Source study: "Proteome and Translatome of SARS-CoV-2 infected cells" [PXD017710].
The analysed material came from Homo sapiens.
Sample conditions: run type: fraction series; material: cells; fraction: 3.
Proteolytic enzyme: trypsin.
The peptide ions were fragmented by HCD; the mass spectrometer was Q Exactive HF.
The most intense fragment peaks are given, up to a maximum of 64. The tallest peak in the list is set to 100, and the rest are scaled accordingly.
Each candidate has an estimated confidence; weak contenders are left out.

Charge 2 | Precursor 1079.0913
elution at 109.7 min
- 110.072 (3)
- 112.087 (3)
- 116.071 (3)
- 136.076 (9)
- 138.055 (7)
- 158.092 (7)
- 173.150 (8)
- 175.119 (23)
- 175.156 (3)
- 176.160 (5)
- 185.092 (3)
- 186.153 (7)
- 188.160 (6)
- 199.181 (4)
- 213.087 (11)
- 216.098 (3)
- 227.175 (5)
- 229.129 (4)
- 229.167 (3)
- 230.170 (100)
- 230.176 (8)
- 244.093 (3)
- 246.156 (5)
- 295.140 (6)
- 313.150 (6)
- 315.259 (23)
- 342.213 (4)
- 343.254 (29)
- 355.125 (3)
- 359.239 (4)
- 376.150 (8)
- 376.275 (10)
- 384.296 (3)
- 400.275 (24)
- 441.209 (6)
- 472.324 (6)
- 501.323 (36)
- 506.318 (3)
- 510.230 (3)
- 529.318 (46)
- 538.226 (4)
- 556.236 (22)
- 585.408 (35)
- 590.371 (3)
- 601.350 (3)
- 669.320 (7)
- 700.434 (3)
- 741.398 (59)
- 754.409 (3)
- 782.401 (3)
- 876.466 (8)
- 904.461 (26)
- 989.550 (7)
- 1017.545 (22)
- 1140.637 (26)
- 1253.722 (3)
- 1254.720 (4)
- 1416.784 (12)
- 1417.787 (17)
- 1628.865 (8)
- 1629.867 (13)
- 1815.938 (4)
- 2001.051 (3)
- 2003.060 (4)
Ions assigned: 175.119 y1, 246.156 y2, 359.239 y3, 472.324 y4, 585.408 y5, 700.434 y6, 1140.637 y10, 1253.722 y11, 1416.784 y12, 1628.865 y14, 343.254 b1, 400.275 b2, 529.318 b3, 741.398 b5, 904.461 b6, 1017.545 b7, 158.092 y1-NH3, 229.129 y2-NH3, 342.213 y3-NH3, 315.259 a1, 501.323 a3, 876.466 a6, 989.550 a7, 185.092 int(PS), 199.181 int(IL-CO), 213.087 int(PD), 216.098 int(SQ), 227.175 int(IL), 244.093 int(QD), 295.140 int(PSQ-H2O), 313.150 int(PSQ), 376.150 int(PDY), 441.209 int(PSQQ), 556.236 int(PSQQD), 669.320 int(PSQQDI), 112.087 Imm-R-NH3, 136.076 Imm-Y, 230.170 whole tag, 1254.720 y11 M+1, 1417.787 y12 M+1, 1629.867 y14 M+1
Leading candidate: (tmt)-LGEPDYIPSQQDILLAR
Assignment confidence: 99%
Alternatives: none found
Modifications: a TMT 6/10/11-plex tag on the N-terminus | Chemical formula: C94[13C]4H158N23[15N]O30 | Backbone bonds with an ion: 12 of 16 | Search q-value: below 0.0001 | Order not shown by the fragments: P4-D5, P8-Q11